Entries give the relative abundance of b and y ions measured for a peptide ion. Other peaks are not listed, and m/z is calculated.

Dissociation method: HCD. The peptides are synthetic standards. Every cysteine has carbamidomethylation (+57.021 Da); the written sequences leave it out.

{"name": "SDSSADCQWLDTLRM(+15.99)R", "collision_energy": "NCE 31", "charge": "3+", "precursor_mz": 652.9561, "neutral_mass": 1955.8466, "mz_array": [935.415,877.901,834.385,790.869,755.350,697.837,692.387,617.822,553.792,460.753,448.167,404.211,346.697,290.098,203.066,175.119], "intensity_array": [10,100,72,90,85,53,15,15,16,8,2,5,9,15,80,6], "ion": ["y15^2+","y14^2+","y13^2+","y12^2+","y11^2+","y10^2+","y5","y9^2+","y8^2+","y7^2+","b5","y6^2+","y5^2+","b3","b2","y1"]}

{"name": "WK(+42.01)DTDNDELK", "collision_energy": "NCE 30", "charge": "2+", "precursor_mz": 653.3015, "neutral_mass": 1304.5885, "mz_array": [1119.516,949.411,834.384,733.336,618.309,560.262,504.266,472.219,389.239,357.192,260.197,147.113], "intensity_array": [41,100,28,10,16,4,5,4,11,28,20,47], "ion": ["y9","y8","y7","y6","y5","y9^2+","y4","b3","y3","b2","y2","y1"]}

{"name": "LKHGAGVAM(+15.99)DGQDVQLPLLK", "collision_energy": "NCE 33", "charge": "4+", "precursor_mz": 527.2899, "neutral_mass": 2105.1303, "mz_array": [925.572,881.466,818.909,810.545,762.367,734.431,711.476,698.338,663.394,648.804,591.290,583.418,564.325,507.304,498.750,470.334,441.237,432.872,379.245,373.281,367.719,351.843,332.836,332.200,294.494,260.197,242.186,235.670,187.144,147.113,127.087], "intensity_array": [9,3,4,7,7,13,58,14,17,84,20,37,3,2,24,100,19,4,3,11,15,4,13,3,4,27,13,12,3,22,3], "ion": ["y8","b9","b16^2+","y7","b15^2+","b8","y6","b14^2+","b7","b13^2+","b12^2+","y5","b6","b5","b10^2+","y4","b9^2+","b13^3+","b3","y3","b8^2+","b11^3+","b10^3+","b7^2+","b9^3+","y2","b2","y4^2+","y3^2+","y1","b3^3+"]}

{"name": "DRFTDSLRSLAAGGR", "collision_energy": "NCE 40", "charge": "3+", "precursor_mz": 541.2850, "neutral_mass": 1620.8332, "mz_array": [835.394,724.368,722.310,695.857,675.860,667.347,635.278,631.828,631.352,602.326,596.309,551.802,544.320,539.767,520.251,496.251,494.288,450.772,431.236,419.204,394.230,361.659,360.199,289.162,272.135,232.140,175.119], "intensity_array": [5,8,17,6,46,10,45,12,40,30,6,17,17,5,13,12,100,5,44,2,3,2,23,9,20,2,22], "ion": ["b7","b14^2+","b6","b13^2+","y13^2+","b12^2+","b5","b11^2+","y7","y12^2+","b10^2+","y11^2+","y6","b9^2+","b4","b8^2+","y10^2+","y9^2+","y5","b3","y8^2+","b6^2+","y4","y3","b2","y2","y1"]}

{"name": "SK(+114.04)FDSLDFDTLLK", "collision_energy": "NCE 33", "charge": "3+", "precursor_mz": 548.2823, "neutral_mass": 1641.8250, "mz_array": [1051.567,964.535,907.416,851.451,792.389,736.424,679.305,592.273,589.356,477.246,474.329,454.211,373.281,368.716,340.156,330.177,260.197,147.113], "intensity_array": [3,6,12,100,8,53,63,19,53,13,22,2,8,5,4,19,18,14], "ion": ["y9","y8","b7","y7","b6","y6","b5","b4","y5","b3","y4","b7^2+","y3","y6^2+","b5^2+","b2","y2","y1"]}

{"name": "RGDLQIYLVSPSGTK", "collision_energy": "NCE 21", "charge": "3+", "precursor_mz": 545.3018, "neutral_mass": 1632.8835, "mz_array": [1064.599,1058.599,959.531,951.515,846.447,788.451,683.383,675.367,576.299,573.319,570.299,532.803,529.803,489.267,480.269,476.261,442.241,423.727,394.729,392.214,342.195,338.187,288.653,285.653,245.137], "intensity_array": [3,2,19,23,39,50,84,100,81,9,59,4,18,31,50,23,5,81,11,1,34,10,4,18,3], "ion": ["y10","b9","b8","y9","b7","y8","b6","y7","y6","b10^2+","b5","y10^2+","b9^2+","y5","b8^2+","y9^2+","b4","b7^2+","y8^2+","y4","b6^2+","y7^2+","y6^2+","b5^2+","y5^2+"]}

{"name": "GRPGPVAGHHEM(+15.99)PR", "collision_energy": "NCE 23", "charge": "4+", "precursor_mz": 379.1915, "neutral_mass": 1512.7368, "mz_array": [685.309,602.288,573.777,564.325,548.250,525.251,475.717,440.198,434.212,419.207,411.687,382.854,368.204,343.158,318.185,317.480,311.183,293.801,282.666,272.172,233.132,214.130], "intensity_array": [17,3,2,9,7,25,100,24,3,3,15,6,63,8,6,9,1,3,23,5,61,5], "ion": ["y5","y11^2+","y10^2+","b6","y4","y9^2+","y8^2+","y7^2+","y12^3+","y3","y6^2+","y10^3+","b4","y5^2+","b7^2+","y8^3+","b3","y7^3+","b6^2+","y2","b5^2+","b2"]}

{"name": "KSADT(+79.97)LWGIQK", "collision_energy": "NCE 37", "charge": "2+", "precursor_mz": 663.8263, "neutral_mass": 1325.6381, "mz_array": [1198.550,939.397,744.440,631.356,445.277,402.198,388.255,275.171,216.134,147.113], "intensity_array": [16,25,25,84,97,34,22,62,22,100], "ion": ["y10","b8","y6","y5","y4","b4","y3","y2","b2","y1"]}

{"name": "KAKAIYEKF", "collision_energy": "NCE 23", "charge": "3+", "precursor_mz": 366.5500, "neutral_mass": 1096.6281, "mz_array": [804.461,770.408,699.371,586.287,512.355,485.274,466.782,449.755,423.224,402.734,399.271,350.189,338.213,328.234,294.181,293.647,256.681,200.139,166.086], "intensity_array": [13,13,8,83,6,89,15,13,30,4,8,11,8,9,59,64,51,30,100], "ion": ["b7","y6","y5","y4","b5","y8^2+","b8^2+","y7^2+","y3","b7^2+","b4","y5^2+","b6^2+","b3","y2","y4^2+","b5^2+","b2","y1"]}